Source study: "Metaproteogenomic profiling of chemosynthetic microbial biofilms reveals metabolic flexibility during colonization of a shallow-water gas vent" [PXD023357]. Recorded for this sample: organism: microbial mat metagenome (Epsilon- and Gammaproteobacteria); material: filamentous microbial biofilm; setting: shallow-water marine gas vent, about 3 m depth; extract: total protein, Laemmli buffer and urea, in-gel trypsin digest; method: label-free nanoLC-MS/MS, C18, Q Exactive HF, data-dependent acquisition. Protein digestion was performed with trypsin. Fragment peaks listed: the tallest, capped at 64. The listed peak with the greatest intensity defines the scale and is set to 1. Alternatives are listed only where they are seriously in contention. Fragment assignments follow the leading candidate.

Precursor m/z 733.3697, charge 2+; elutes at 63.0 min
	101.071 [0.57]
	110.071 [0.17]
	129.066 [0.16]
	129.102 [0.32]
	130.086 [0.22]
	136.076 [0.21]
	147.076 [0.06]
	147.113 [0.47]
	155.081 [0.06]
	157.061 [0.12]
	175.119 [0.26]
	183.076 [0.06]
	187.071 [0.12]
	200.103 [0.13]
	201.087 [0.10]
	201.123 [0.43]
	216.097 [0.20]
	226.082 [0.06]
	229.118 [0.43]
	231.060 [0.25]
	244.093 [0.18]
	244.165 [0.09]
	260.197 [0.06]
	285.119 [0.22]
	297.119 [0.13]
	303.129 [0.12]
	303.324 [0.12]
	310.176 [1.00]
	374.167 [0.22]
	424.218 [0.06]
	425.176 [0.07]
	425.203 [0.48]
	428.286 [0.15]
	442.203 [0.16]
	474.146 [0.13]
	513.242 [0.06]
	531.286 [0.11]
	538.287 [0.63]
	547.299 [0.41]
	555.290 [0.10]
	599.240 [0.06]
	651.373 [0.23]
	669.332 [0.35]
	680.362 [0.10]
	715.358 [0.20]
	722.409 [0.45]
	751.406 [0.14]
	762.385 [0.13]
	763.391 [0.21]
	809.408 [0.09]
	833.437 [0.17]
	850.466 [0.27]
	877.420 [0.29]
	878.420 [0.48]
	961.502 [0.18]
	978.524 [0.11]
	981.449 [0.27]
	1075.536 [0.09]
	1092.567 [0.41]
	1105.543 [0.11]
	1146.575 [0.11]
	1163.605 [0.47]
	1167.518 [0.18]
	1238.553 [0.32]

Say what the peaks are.
101.071 -> Q immonium, 129.102 -> y1-H2O, 130.086 -> y1-NH3, 136.076 -> Y immonium, 147.076 -> a2, 147.113 -> y1, 157.061 -> b2-H2O, 200.103 -> int QA, 201.123 -> int ID-CO, 216.097 -> int SQ, 229.118 -> int ID, 285.119 -> b3-H2O, 303.129 -> b3, 310.176 -> y2, 374.167 -> b4, 425.203 -> y3, 442.203 -> int QANQ, 538.287 -> y4, 599.240 -> b6-NH3, 651.373 -> y5, 722.409 -> y6, 833.437 -> y7-NH3, 850.466 -> y7, 961.502 -> y8-NH3, 978.524 -> y8, 1075.536 -> y9-NH3, 1092.567 -> y9, 1146.575 -> y10-NH3, 1163.605 -> y10

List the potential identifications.
SSQANQQAIIDYK [very strong]